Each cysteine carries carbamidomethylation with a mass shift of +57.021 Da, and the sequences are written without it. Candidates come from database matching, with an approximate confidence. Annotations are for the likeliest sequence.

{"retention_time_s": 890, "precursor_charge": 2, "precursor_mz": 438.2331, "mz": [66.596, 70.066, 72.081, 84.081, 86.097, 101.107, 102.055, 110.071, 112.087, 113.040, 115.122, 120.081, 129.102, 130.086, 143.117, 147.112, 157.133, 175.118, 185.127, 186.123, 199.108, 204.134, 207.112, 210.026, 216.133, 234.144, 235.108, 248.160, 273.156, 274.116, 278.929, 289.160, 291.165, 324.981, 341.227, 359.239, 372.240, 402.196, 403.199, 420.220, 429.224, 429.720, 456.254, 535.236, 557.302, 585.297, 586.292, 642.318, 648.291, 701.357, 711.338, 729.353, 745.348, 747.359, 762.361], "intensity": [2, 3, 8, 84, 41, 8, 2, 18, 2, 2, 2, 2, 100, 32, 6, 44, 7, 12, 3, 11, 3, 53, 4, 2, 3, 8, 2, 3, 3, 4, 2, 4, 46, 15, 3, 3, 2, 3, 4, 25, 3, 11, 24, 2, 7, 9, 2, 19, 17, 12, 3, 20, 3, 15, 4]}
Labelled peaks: 147.112: y1, 234.144: y2, 291.165: y3, 535.236: y5, 185.127: b2, 341.227: b3, 456.254: b4, 585.297: b5, 642.318: b6, 729.353: b7, 129.102: y1-H2O, 130.086: y1-NH3, 216.133: y2-H2O, 273.156: y3-H2O, 402.196: y4-H2O, 745.348: y7-NH3, 711.338: b7-H2O, 157.133: a2, 557.302: a5, 701.357: a7, 429.224: precursor-H2O^2+, 429.720: precursor-NH3^2+, 84.081: imm K-NH3, 86.097: imm L/I, 101.107: imm K, 102.055: imm E, 112.087: imm R-NH3
Potential peptides:
1. IARDEGSK (0.99)
PTMs: none
Mass error: +0.9 ppm
Intensity explained: 69%
Source protein: ADP/ATP translocase 2 (Slc25a5, P51881)
Residues: 261-268
Taxon: Mus musculus
Order taken from the database: I1-A2

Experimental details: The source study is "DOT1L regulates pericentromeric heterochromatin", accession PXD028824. Sample from Mus musculus. Recorded for this sample: material: embryonic stem cells. Enzyme used for proteolysis: trypsin. MS used: Q Exactive Plus.